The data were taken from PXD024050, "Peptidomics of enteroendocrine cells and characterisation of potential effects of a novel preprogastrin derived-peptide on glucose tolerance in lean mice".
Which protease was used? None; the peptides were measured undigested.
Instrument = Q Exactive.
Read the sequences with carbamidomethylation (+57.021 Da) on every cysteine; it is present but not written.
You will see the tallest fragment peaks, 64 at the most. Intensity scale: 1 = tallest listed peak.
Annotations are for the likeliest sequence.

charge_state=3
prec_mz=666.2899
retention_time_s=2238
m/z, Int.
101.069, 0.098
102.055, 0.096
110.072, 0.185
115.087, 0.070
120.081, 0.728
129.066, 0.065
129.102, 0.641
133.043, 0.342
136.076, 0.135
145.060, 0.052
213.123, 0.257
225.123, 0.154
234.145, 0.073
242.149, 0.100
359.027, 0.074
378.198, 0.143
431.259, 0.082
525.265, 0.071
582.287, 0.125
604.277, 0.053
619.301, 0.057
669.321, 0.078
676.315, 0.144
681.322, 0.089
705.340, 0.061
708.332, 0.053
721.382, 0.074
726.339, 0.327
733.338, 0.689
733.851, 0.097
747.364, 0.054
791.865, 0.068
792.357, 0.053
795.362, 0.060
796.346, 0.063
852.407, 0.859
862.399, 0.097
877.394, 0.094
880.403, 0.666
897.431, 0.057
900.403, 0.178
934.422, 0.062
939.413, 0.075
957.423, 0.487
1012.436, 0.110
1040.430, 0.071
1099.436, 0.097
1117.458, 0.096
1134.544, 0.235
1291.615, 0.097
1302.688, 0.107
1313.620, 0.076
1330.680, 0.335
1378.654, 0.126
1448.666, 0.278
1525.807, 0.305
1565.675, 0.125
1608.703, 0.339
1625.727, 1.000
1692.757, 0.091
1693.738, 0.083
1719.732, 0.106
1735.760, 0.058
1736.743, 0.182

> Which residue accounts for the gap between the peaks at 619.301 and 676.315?
The step is 57.014; glycine (G) has residue mass 57.021 and matches it.

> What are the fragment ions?
234.145 y(2) +KS, 378.198 y(4) +GS, 525.265 y(5) +F, 582.287 y(6) +G, 669.321 y(7) +S, 726.339 y(8) +G, 900.403 y(10) +SS, 957.423 y(11) +G, 1117.458 y(12) +C, 619.301 b(7), 676.315 b(8) +G, 733.338 b(9) +G, 880.403 b(10) +F, 1040.430 b(11) +C, 708.332 y(8)-H2O, 795.362 y(9)-H2O, 796.346 y(9)-NH3, 939.413 y(11)-H2O, 1099.436 y(12)-H2O, 862.399 b(10)-H2O, 705.340 a(9), 852.407 a(10), 1012.436 a(11), 120.081 imm F, 133.043 imm C(cam)

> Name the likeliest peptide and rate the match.
* GGGRFSGGGFCGSSGSGFGSKS, 0.99